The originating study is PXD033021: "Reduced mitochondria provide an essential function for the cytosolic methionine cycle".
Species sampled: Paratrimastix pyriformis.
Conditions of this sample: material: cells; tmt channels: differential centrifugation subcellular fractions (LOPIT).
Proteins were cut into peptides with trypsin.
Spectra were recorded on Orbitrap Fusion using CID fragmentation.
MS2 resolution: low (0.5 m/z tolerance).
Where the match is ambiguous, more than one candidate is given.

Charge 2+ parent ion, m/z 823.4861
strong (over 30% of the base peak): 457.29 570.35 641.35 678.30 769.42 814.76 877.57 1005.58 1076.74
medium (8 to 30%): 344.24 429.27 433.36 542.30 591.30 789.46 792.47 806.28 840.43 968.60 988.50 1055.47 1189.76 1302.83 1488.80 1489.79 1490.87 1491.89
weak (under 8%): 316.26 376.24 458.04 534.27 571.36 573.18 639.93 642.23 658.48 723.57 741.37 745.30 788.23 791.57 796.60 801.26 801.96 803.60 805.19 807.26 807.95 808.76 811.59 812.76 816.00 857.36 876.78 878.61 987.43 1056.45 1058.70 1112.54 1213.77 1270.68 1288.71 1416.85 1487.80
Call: [TMT6plex]-NLIAQAQSGTGK[TMT6plex]
Chance of being right: 0.99
Chemical formula: C65[13C]8H126N18[15N]2O22; Calculated monoisotopic mass: 1644.9565 Da; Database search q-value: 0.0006; Observed mass: 1644.958 Da; Residues the ladder does not order: none
Ions assigned:
y1	376.24
y2	433.36
y3	534.27
y4	591.30
y5	678.30
y6	806.28
y7	877.57
y8	1005.58
y9	1076.74
y10	1189.76
y11	1302.83
b1	344.24
b2	457.29
b3	570.35
b4	641.35
b5	769.42
b6	840.43
b7	968.60
b8	1055.47
b9	1112.54
b10	1213.77
b11	1270.68
y6-17	789.46
y8-18	987.43
y8-17	988.50
y9-18	1058.70
a1	316.26
a2	429.27
a3	542.30
a5	741.37
precursor-18^2+	814.76
b3 M+1	571.36
b4 M+1	642.23
y6 M+1	807.26
y7 M+1	878.61
b8 M+1	1056.45